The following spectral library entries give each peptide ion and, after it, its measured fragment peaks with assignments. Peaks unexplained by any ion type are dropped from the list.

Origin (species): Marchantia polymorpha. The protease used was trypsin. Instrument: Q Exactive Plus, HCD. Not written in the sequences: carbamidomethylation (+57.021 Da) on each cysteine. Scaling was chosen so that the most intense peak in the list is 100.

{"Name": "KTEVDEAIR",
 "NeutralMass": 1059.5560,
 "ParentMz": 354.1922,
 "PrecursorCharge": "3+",
 "mz": [175.119,288.202,102.055,359.239,488.285,359.191,158.092,458.265,212.139,573.284,470.270,440.252,230.149,271.175,430.266],
 "intensity": [100,78,69,69,28,22,20,19,16,14,13,11,10,8,7],
 "assignment": ["y1+","y2+","imm. E","y3+","y4+","b3+","y1-NH3+","b4+","b2-H2O+","b5+","y4-H2O+","b4-H2O+","b2+","y2-NH3+","a4+"]}
Match probability: 0.99

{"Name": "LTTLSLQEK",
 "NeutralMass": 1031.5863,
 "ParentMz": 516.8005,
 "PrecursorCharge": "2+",
 "mz": [818.458,187.144,604.328,215.139,919.505,717.413,298.175,197.128,400.727,404.212,387.187,129.102,276.154,147.113,386.202,258.144,130.086,800.443,302.170,329.180,101.071,458.226,284.159,415.254],
 "intensity": [100,93,76,45,35,33,25,24,24,16,15,13,12,12,12,10,8,7,7,7,5,5,5,3],
 "assignment": ["y7+","a2+","y5+","b2+","y8+","y6+","b3-H2O+","b2-H2O+","y7-H2O++","y3+","y3-NH3+","y1-H2O+","y2+","y1+","y3-H2O+","y2-H2O+","y1-NH3+","y7-H2O+","internal TLS","internal SLQ","imm. Q","internal SLQE","internal TLS-H2O","internal TLSL"]}
Match probability: 0.99

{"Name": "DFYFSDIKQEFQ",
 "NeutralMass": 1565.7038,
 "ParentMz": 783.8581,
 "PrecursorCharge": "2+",
 "mz": [136.075,263.102,235.107,120.081,147.076,426.165,994.477,276.134,679.340,294.144,130.050,283.143,1141.552,792.425,907.447,311.139,101.071,533.267,405.176,1273.561,350.134,573.236,513.196,977.459,277.117,1124.517,545.242,463.216,551.244,258.107,102.055],
 "intensity": [100,51,47,41,39,27,21,20,19,19,16,15,13,9,9,8,7,7,6,5,5,5,4,4,4,4,3,3,3,3,3],
 "assignment": ["imm. Y","b2+","a2+","imm. F","y1+","b3+","y8+","y2-H2O+","y5+","y2+","y1-NH3+","internal FY-CO","y9+","y6+","y7+","internal FY","imm. Q","internal KQEF","y3-H2O+","b10+","internal FSD","b4+","internal YFSD","y8-NH3+","y2-NH3+","y9-NH3+","a4+","internal FSDI","y4+","internal QE","imm. E"]}
Match probability: 0.99

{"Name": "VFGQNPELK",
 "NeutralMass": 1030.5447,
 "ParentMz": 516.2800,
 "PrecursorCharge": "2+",
 "mz": [785.413,120.081,219.149,932.481,486.291,247.143,600.333,260.196,147.112,129.102,466.745,728.395,186.087,340.186,300.129,304.163,130.086,227.102,101.071,768.388,212.103,205.097,341.145,333.155,583.306,711.364,177.102,447.195,158.092,458.231,242.185,915.451,323.134,102.055,364.702],
 "intensity": [100,89,85,34,33,19,15,12,11,10,8,7,6,5,5,5,5,5,5,4,4,3,3,3,3,3,2,2,2,2,1,1,1,1,1],
 "assignment": ["y7+","imm. F","a2+","y8+","y4+","b2+","y5+","y2+","y1+","y1-H2O+","y8++","y6+","internal GQ","internal PEL","internal GQN","b3+","y1-NH3+","internal PE","imm. Q","y7-NH3+","internal NP","internal FG","internal NPE","internal FGQ","y5-NH3+","y6-NH3+","internal FG-CO","internal FGQN","internal GQ-CO","y8-NH3++","y2-H2O+","y8-NH3+","internal NPE-H2O","imm. E","y6++"]}
Match probability: 0.99